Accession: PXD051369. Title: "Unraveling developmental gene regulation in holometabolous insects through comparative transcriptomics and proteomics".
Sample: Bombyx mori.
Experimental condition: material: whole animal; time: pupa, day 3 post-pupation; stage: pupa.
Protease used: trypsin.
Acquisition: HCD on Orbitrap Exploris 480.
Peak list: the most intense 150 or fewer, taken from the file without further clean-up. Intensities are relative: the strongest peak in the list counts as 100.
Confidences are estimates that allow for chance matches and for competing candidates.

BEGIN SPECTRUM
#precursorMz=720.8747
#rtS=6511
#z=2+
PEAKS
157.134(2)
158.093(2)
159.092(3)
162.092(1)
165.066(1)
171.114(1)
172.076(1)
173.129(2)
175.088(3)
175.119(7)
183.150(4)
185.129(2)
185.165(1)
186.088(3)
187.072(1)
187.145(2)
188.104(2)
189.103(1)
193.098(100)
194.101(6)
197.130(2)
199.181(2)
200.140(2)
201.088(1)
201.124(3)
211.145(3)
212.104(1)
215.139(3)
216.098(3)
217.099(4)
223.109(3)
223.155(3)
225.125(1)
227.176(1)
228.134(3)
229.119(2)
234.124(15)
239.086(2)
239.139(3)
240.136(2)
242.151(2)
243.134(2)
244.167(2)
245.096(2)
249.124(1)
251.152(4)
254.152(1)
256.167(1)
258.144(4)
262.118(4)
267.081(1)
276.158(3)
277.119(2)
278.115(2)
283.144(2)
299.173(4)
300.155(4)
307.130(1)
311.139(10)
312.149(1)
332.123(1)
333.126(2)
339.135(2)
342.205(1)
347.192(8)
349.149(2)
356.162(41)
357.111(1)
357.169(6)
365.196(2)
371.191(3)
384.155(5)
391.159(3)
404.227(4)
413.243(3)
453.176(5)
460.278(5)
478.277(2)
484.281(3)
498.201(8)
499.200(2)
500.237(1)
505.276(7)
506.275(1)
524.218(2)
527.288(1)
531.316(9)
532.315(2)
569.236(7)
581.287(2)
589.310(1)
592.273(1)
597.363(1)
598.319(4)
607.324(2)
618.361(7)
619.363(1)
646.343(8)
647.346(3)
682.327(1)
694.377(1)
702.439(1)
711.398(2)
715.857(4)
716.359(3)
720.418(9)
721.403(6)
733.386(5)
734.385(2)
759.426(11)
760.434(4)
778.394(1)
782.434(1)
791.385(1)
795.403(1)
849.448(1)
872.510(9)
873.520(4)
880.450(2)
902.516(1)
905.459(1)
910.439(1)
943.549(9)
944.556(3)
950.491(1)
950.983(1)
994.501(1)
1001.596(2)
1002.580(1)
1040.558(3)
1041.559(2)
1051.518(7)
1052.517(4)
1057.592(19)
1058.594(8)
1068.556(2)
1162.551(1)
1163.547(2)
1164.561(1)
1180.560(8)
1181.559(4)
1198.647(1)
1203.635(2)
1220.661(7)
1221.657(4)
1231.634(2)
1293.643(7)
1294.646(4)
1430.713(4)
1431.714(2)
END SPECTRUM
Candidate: (+57.02)-YYNALLDALAEK (very likely, 85%); else something else (long shot, 15%)
Modifications: carbamidomethylation on the N-terminus
Formula: C66H101N15O21
Theoretical neutral mass: 1439.7296 Da
Mass error: +3.6 ppm
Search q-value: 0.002
From protein: beta-glucosidase (692627, Q86D78)
Location: 119-130
Organism: Bombyx mori
Observed mass: 1439.735 Da
Order not shown by the fragments: E11-K12
What each peak is: a1 (193.098); a2 (356.162); y10 (1057.592); y7 (759.426); y8 (872.510); y5 (531.316); y9 (943.549); y6 (646.343); b3 (498.201); y3 (347.192); y10 M+1 (1058.594); y11 (1220.661); b4 (569.236); a2 M+1 (357.169); a1 M+1 (194.101); y4 (460.278); b2 (384.155); y11 M+1 (1221.657); internal-LDA (300.155); internal-NAL (299.173); y2-H2O (258.144); y7 M+1 (760.434); y8 M+1 (873.520); internal-DALA (371.191); internal-NA (186.088); y2 (276.158); internal-ALLD (413.243); y6 M+1 (647.346); y9 M+1 (944.556); y10-NH3 (1040.558); internal-LD-CO (201.124); internal-YNA (349.149); y5 M+1 (532.315); internal-YN (278.115); internal-NA-CO (158.093); internal-LL-CO (199.181); y11-NH3 (1203.635); internal-LD (229.119); internal-AL (185.129); internal-AL-CO (157.134); y10-NH3 M+1 (1041.559); b3 M+1 (499.200); internal-LL (227.176); b5 (682.327); b7 (910.439); internal-ALA (256.167); internal-LLD (342.205); internal-AE (201.088); internal-DA (187.072); b6 (795.403)